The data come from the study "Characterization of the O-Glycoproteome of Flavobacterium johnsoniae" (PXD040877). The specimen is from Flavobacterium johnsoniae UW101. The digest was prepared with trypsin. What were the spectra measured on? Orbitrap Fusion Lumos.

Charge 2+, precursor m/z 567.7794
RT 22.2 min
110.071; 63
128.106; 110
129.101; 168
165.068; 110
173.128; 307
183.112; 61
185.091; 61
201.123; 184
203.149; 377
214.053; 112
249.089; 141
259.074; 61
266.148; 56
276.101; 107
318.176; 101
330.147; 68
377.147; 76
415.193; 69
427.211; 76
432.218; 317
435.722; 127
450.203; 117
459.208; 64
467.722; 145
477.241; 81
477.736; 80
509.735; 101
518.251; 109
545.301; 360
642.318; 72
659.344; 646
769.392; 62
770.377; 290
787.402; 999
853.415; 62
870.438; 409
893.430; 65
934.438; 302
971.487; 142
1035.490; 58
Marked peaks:
173.128 → a2
183.112 → b2-H2O
201.123 → b2
203.149 → y1
249.089 → int TM(ox)
276.101 → int M(ox)Q
318.176 → y2
330.147 → b3-H2O
377.147 → int TM(ox)Q
415.193 → y3-NH3
432.218 → y3
435.722 → y7-CH4SO++
459.208 → y7-NH3++
467.722 → y7++
509.735 → y8-NH3++
518.251 → y8++
545.301 → y4
642.318 → y5-NH3
659.344 → y5
769.392 → y6-H2O
770.377 → y6-NH3
787.402 → y6
870.438 → y7-CH4SO
934.438 → y7
971.487 → y8-CH4SO
1035.490 → y8
Best hit: VTM(ox)QNLNDR(me2)
Certainty: high
Could also be: nothing close
Mods: oxidation on M3 and dimethylation on R9 | Chemical formula: C45H79N15O17S | Monoisotopic mass: 1133.5499 Da | Precursor mass error: -5.0 ppm | Matched intensity: 82% | Cleavages seen: 8 of 8